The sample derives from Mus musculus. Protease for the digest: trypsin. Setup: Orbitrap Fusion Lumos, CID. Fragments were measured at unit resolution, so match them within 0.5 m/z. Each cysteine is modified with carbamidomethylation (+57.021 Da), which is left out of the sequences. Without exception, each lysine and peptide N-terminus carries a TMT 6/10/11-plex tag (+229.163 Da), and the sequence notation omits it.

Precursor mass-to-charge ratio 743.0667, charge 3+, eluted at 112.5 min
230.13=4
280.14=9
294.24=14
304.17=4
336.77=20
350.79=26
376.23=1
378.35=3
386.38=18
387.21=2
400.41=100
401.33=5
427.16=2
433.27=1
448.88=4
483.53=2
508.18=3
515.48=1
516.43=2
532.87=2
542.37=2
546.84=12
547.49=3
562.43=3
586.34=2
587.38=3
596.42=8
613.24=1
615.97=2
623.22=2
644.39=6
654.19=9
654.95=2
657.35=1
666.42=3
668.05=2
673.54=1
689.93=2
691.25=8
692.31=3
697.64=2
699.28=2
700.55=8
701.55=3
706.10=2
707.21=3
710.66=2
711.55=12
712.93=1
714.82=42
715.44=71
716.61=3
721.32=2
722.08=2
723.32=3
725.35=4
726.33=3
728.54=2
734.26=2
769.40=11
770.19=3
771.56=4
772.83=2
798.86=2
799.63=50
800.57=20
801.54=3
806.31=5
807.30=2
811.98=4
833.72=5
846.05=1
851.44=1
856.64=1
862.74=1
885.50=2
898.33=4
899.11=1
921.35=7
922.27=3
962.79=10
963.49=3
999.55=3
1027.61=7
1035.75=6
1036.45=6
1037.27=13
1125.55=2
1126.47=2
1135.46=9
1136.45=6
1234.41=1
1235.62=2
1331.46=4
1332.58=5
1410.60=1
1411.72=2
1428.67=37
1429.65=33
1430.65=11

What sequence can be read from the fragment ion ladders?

For precursor m/z 743.0667 and charge 3+: neutral mass 2226.178 Da.

Stepping through the y ions from the C-terminus, beginning from water plus a proton (19.018):
y2 304.17: +285.15 = tentatively E + R, or V + W, order unknown
y ion 691.25: +387.08 = a stretch that the mass alone does not identify
y ion 806.31: +115.06 = D
y ion 921.35: +115.04 = D
y ion 1036.45: +115.10 = D
y ion 1135.46: +99.01 = V
y ion 1331.46: +196.00 = tentatively P + V, order unknown
y ion 1428.67: +97.21 = P
Remainder from the last y ion to MH+: 798.52 = a stretch that the mass alone does not identify

b series, read from the N-terminus, starting from a proton (1.007):
b2 700.55: +699.54 = tentatively K(+229.16) + L/I, after taking off the terminal +229.16, order unknown
b3 799.63: +99.08 = V

Putting the steps together: [699.54 Da]VP[196.00 Da]VDDD[387.08 Da][285.15 Da]. This is not a full sequence.

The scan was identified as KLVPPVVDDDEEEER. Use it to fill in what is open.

699.54 Da is [TMT6plex]-K[TMT6plex]L, whose residues add up to 699.505.
196.00 Da is PV, whose residues add up to 196.121.
387.08 Da is EEE, whose residues add up to 387.128.
285.15 Da is ER, whose residues add up to 285.144.
Calculated mass 2226.179 Da; observed 2226.178 Da.

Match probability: 99%
Annotated peaks: b_3++ = 400.41, b_3 = 799.63, y_12++ = 714.82, y_12 = 1428.67, y_12 M+1 = 1429.65, b_2++ = 350.79, b_3 M+1 = 800.57, b_1++ = 294.24, b_9++ = 711.55, b_6++ = 546.84, b_10++ = 769.40, b_13++ = 962.79, b_8++ = 654.19, y_9 = 1135.46, y_5 = 691.25, b_2 = 700.55, b_7++ = 596.42, y_7 = 921.35, y_8 = 1036.45, y_9 M+1 = 1136.45, b_11++ = 833.72, y_6 = 806.31, y_11 = 1331.46, a_3 = 771.56, y_14-H2O++ = 811.98, y_2 = 304.17, b_4++ = 448.88, b_2 M+1 = 701.55, y_11++ = 666.42, y_7 M+1 = 922.27, y_5 M+1 = 692.31, y_6 M+1 = 807.30